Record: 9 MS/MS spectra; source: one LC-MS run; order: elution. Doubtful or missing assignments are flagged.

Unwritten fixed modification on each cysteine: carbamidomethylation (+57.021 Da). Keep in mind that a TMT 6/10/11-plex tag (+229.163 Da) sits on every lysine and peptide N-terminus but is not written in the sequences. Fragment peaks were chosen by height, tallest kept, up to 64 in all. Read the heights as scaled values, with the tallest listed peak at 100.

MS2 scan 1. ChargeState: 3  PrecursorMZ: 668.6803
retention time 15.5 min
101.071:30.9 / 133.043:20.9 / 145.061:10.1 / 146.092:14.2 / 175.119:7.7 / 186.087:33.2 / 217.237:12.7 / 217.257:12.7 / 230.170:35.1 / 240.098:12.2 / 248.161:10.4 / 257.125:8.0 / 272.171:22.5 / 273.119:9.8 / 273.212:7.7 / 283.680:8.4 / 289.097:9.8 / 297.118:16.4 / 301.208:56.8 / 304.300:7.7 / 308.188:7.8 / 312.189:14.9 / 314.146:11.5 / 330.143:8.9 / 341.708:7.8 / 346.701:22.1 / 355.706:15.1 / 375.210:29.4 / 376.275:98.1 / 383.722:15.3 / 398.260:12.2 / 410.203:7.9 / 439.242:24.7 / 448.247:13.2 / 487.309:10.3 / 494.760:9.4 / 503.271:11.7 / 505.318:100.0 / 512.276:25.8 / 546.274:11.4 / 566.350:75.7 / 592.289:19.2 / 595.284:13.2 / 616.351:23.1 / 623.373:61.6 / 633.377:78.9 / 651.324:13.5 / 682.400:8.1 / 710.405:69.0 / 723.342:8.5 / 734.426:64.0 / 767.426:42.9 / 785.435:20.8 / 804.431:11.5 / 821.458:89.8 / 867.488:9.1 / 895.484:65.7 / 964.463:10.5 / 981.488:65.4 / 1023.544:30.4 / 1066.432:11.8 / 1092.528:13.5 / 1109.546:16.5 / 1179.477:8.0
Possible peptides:
- APPAGSGQQCSTQEK (confidence 0.99)
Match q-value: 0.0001
Observed mass: 2003.019 Da
What each peak is: y1 at 376.275; y2 at 505.318; y3 at 633.377; y4 at 734.426; y5 at 821.458; y6 at 981.488; y7 at 1109.546; b1 at 301.208; b2 at 398.260; b4 at 566.350; b5 at 623.373; b6 at 710.405; b7 at 767.426; b8 at 895.484; b9 at 1023.544; y2-18 at 487.309; y3-17 at 616.351; y3-18^2 at 308.188; y5-17 at 804.431; y6-17 at 964.463; y7-17 at 1092.528; y7-18^2 at 546.274; a1 at 273.212; a8 at 867.488; internal GS at 145.061; internal GQ at 186.087; internal QQ at 257.125; internal SGQ at 273.119; internal QC at 289.097; internal GQQ at 314.146; internal GSGQ at 330.143; internal PPAGS at 410.203; immonium Q at 101.071; immonium C(cam) at 133.043; whole tag at 230.170

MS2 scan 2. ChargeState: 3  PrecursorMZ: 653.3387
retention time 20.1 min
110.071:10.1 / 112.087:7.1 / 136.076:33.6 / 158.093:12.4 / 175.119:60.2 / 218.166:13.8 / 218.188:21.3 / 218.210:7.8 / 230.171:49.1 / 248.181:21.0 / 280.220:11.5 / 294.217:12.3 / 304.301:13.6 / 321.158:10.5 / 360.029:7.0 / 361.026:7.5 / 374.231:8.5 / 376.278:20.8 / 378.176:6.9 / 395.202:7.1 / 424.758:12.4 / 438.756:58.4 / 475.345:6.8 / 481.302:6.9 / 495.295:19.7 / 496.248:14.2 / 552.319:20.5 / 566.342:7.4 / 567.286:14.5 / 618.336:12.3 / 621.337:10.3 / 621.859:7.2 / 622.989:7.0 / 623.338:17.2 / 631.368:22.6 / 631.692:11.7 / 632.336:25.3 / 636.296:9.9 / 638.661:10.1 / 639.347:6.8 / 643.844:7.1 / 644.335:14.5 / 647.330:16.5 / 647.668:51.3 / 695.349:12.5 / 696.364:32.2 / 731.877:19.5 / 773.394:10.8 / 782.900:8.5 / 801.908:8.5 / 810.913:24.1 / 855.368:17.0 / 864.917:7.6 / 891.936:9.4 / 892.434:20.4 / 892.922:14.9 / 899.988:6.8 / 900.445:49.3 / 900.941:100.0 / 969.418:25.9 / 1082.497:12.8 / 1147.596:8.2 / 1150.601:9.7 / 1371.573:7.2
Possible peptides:
- KCELNCQATGYR (confidence 0.99)
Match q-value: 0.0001
Observed mass: 1956.994 Da
What each peak is: y1 at 175.119; y3 at 395.202; y4 at 496.248; y5 at 567.286; y6 at 695.349; y7 at 855.368; y8 at 969.418; y9 at 1082.497; y11 at 1371.573; b1^2 at 294.217; b2^2 at 374.231; b3^2 at 438.756; b4^2 at 495.295; b5^2 at 552.319; b6^2 at 632.336; b7^2 at 696.364; b8^2 at 731.877; b10^2 at 810.913; b11^2 at 892.434; y1-17 at 158.093; y2-17 at 321.158; y3-17 at 378.176; b9-18^2 at 773.394; b10-18^2 at 801.908; parent-18^3 at 647.330; parent-17^3 at 647.668; immonium R-17 at 112.087; immonium Y at 136.076; whole tag at 230.171

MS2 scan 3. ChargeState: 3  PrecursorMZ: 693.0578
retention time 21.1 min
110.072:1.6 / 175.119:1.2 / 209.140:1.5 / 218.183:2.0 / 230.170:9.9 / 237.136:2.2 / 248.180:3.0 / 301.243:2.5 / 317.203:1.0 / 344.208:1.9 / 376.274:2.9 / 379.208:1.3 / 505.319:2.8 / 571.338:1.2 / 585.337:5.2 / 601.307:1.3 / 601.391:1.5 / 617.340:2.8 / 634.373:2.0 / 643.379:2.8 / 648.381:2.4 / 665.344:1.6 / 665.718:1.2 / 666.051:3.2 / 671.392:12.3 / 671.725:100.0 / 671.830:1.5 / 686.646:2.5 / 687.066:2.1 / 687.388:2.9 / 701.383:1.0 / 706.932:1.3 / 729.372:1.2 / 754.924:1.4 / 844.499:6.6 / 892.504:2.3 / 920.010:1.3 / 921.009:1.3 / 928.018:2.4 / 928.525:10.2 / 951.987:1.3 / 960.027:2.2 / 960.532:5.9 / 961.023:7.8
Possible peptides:
- NQEQM[Oxidation]KPLEEK (confidence 0.90)
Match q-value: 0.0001
Observed mass: 2076.152 Da
What each peak is: y1 at 376.274; y2 at 505.319; y3 at 634.373; y5 at 844.499; y6^2 at 601.391; b1 at 344.208; b3 at 601.307; b4 at 729.372; b6^2 at 617.340; a4 at 701.383; parent-64^3 at 671.725; parent-18^3 at 687.066; parent-17^3 at 687.388; whole tag at 230.170

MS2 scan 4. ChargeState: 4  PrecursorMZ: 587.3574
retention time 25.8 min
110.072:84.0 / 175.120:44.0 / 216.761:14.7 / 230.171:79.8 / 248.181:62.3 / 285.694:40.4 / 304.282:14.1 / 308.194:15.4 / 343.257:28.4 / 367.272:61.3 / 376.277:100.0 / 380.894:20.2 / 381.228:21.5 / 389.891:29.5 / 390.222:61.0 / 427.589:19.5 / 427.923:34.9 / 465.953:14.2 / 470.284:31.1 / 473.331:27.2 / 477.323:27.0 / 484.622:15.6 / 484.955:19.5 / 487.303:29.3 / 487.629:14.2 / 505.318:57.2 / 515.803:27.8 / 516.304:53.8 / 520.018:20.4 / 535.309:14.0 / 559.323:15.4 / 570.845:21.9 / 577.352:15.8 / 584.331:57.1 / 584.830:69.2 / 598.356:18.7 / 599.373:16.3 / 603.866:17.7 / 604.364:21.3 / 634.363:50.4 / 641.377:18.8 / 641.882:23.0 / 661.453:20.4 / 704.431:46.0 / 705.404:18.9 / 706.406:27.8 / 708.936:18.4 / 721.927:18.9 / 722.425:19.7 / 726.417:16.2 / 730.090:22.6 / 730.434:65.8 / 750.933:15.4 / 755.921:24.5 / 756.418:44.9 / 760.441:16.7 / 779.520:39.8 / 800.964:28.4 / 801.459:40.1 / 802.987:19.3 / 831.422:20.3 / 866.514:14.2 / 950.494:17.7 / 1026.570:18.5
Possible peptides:
- QTRPVQPVAPRPEALTK (confidence 0.90)
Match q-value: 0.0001
Observed mass: 2345.400 Da
What each peak is: y1 at 376.277; y2 at 477.323; y4 at 661.453; y8^2 at 570.845; y11^2 at 704.431; y14^2 at 866.514; b3^2 at 308.194; b6^2 at 470.284; b9^2 at 603.866; b11^2 at 730.434; b11^3 at 487.303; b3-17 at 598.356; b11-17^2 at 721.927; whole tag at 230.171; b9^2 isotope at 604.364; b11-17^2 isotope at 722.425

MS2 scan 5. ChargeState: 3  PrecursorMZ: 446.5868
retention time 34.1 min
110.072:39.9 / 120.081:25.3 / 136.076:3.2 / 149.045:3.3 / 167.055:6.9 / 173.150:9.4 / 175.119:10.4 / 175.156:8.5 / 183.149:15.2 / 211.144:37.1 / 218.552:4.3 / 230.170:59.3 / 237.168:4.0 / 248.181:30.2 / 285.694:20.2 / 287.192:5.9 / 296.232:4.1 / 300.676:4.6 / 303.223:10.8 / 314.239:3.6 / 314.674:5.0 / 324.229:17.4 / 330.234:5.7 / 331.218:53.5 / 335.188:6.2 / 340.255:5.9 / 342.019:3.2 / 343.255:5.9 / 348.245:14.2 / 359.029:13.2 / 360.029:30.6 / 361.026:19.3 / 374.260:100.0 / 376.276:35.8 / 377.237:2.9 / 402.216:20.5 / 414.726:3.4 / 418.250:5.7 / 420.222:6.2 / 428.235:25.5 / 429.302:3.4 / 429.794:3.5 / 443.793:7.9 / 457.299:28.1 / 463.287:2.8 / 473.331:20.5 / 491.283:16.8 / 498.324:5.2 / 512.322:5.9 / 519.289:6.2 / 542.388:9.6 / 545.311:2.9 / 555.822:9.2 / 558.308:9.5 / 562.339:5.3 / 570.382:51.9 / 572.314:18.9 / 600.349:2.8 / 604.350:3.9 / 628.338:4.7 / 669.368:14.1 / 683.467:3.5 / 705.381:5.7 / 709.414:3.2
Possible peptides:
- GDLGPPGVPGSR (confidence 0.55)
Observed mass: 1336.739 Da
What each peak is: y1 at 175.119; y7^2 at 335.188; b1 at 287.192; b2 at 402.216; b4 at 572.314; b5 at 669.368; whole tag at 230.170

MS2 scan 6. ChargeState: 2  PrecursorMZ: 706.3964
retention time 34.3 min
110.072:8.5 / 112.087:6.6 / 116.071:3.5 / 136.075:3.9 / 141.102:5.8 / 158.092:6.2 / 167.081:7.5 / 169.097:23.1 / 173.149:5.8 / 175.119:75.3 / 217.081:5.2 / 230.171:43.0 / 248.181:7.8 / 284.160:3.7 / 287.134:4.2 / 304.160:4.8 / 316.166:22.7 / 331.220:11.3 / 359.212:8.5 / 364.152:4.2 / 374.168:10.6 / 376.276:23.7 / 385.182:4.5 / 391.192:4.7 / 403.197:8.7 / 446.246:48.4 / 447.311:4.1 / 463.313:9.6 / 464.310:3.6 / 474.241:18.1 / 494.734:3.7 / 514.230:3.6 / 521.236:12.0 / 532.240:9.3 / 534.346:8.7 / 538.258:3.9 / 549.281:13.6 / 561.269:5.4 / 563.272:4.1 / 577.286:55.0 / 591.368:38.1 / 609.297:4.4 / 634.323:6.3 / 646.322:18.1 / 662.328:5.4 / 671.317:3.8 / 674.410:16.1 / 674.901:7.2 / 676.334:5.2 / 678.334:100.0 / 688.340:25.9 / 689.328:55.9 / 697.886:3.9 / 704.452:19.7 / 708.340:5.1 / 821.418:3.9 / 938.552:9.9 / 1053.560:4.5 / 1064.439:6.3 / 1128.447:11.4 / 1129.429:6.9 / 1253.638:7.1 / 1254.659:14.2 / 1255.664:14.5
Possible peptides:
- EDSFLGSAK (confidence 0.99)
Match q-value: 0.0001
Observed mass: 1410.778 Da
What each peak is: y1 at 376.276; y2 at 447.311; y3 at 534.346; y4 at 591.368; y5 at 704.452; y7 at 938.552; b1 at 359.212; b2 at 474.241; b3 at 561.269; b4 at 708.340; b5 at 821.418; a1 at 331.220; a2 at 446.246; parent-17^2 at 697.886; whole tag at 230.171

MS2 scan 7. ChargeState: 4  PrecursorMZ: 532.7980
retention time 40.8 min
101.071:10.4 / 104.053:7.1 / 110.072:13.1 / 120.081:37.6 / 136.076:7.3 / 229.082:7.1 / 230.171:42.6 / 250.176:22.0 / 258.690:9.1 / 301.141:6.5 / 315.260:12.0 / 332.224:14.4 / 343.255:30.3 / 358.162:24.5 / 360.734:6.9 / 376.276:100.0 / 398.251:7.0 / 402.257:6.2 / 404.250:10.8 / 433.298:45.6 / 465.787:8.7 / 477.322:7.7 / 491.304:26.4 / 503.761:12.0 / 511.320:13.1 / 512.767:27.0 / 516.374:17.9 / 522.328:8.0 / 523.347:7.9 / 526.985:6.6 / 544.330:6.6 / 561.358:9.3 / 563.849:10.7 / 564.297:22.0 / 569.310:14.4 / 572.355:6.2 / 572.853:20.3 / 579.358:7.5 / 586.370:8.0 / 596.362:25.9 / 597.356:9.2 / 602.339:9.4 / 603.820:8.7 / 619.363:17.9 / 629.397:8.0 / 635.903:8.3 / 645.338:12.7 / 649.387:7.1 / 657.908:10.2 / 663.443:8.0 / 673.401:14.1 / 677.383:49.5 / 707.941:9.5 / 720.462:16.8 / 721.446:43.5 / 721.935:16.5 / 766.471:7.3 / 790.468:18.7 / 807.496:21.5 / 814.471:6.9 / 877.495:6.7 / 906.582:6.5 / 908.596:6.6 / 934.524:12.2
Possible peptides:
- QAHLESELSTALQDK (confidence 0.90)
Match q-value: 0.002
Observed mass: 2127.163 Da
What each peak is: y1 at 376.276; y2 at 491.304; y3 at 619.363; b7^2 at 512.767; b8^2 at 569.310; y3-17 at 602.339; b7-18^2 at 503.761; b9-18^2 at 603.820; immonium Q at 101.071; immonium H at 110.072; whole tag at 230.171

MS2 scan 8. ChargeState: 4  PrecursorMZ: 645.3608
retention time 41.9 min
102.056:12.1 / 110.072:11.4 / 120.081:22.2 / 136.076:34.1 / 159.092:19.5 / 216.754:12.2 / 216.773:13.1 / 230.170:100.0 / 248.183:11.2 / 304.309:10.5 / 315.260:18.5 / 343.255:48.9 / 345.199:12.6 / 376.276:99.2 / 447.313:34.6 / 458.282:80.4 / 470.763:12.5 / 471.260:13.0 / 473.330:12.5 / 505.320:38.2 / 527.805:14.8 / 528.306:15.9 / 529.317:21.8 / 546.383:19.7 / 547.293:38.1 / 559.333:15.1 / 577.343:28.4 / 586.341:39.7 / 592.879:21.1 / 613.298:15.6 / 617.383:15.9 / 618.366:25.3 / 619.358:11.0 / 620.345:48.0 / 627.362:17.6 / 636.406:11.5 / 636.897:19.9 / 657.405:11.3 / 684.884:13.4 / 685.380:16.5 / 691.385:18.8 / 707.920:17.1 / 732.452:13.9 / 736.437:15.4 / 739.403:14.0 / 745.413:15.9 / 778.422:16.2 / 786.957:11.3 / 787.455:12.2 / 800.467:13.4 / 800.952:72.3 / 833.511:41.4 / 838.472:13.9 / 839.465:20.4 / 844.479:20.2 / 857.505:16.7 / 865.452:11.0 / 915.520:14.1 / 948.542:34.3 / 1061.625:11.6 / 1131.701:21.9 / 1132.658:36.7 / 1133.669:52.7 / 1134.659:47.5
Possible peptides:
- LQQLKDETGELSSADEK (confidence 0.99)
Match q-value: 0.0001
Observed mass: 2577.414 Da
What each peak is: y1 at 376.276; y2 at 505.320; y3 at 620.345; y4 at 691.385; y5 at 778.422; y6 at 865.452; b1 at 343.255; b6^2 at 592.879; b7^2 at 657.405; b8^2 at 707.920; b9^2 at 736.437; b10^2 at 800.952; b11^2 at 857.505; a1 at 315.260; immonium E at 102.056; whole tag at 230.170

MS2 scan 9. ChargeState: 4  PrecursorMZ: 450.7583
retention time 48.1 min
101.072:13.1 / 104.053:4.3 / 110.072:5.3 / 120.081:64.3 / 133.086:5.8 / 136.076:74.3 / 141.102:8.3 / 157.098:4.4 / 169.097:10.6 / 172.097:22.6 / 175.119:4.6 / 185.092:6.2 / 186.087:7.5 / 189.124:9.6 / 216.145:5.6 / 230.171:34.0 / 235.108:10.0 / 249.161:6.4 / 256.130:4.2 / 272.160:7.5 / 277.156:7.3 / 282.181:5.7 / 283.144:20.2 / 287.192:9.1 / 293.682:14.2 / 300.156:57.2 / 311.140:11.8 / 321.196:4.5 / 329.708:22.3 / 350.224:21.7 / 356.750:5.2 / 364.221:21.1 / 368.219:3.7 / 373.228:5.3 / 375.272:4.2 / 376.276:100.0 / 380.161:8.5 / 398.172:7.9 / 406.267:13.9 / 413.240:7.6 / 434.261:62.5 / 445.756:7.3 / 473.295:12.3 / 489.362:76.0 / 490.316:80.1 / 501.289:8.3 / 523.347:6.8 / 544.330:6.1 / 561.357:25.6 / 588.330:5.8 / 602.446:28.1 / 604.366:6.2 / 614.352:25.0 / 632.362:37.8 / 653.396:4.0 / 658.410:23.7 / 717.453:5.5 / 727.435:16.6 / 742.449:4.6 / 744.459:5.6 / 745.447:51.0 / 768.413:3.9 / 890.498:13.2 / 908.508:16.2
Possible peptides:
- GFPTIYFSPANK (confidence 0.99)
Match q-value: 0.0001
Observed mass: 1799.004 Da
What each peak is: y1 at 376.276; y2 at 490.316; y3 at 561.357; y4 at 658.410; y4^2 at 329.708; y5^2 at 373.228; b1 at 287.192; b2 at 434.261; b4 at 632.362; b5 at 745.447; b6 at 908.508; y2-17 at 473.295; y3-17 at 544.330; y4-17^2 at 321.196; y5-18^2 at 364.221; b4-18 at 614.352; b5-18 at 727.435; b6-18 at 890.498; a2 at 406.267; a4 at 604.366; a5 at 717.453; internal PA-28 at 141.102; internal SP-28 at 157.098; internal PA at 169.097; internal SP at 185.092; internal AN at 186.087; internal FS at 235.108; internal IY-28 at 249.161; internal SPA at 256.130; internal IY at 277.156; internal YF-28 at 283.144; internal YF at 311.140; internal YFS-18 at 380.161; internal YFS at 398.172; immonium F at 120.081; immonium Y at 136.076; whole tag at 230.171

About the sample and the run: Origin (species): Rattus norvegicus. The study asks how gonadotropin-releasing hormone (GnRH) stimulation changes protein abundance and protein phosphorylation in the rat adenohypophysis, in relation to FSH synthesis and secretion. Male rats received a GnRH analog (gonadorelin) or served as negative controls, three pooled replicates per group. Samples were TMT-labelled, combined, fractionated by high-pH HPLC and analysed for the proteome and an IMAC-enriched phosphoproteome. Recorded for this sample: material: adenohypophysis; multiplexed conditions: negative control and GnRH (gonadorelin) treated. Protein cleavage by trypsin. MS2 spectra: HCD, acquired on Q Exactive HF.